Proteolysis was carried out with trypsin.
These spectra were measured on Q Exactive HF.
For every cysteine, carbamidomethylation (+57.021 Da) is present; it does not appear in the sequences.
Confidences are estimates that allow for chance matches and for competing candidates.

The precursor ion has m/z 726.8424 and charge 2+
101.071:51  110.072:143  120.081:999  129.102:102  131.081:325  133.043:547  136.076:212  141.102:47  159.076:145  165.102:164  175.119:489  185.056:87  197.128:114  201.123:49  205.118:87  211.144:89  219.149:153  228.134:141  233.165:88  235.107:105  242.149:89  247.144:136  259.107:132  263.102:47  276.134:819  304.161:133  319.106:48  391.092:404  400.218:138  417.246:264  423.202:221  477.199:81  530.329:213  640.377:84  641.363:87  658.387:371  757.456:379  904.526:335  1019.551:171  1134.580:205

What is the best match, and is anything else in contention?
SACDDFVQILER - firm

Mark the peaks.
101.071 = immonium Q, 120.081 = immonium F, 131.081 = a2, 133.043 = immonium C(cam), 159.076 = b2, 175.119 = y1, 219.149 = int FV-CO, 228.134 = int VQ, 235.107 = int DF-CO, 242.149 = int QI, 247.144 = int FV, 263.102 = int DF, 304.161 = y2, 319.106 = b3, 391.092 = int CDD, 400.218 = y3-NH3, 417.246 = y3, 477.199 = int DDFV, 530.329 = y4, 640.377 = y5-H2O, 641.363 = y5-NH3, 658.387 = y5, 757.456 = y6, 904.526 = y7, 1019.551 = y8, 1134.580 = y9

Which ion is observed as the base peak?
Peak m/z 120.081 -> immonium F: the immonium ion of phenylalanine.

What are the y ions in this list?
y1, y2, y3, y4, y5, y6, y7, y8 and y9.

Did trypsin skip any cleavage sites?
Missed sites: 0.

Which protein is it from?
Deoxyribonuclease Tat-D (YBL055C, P34220), residues 229 to 240.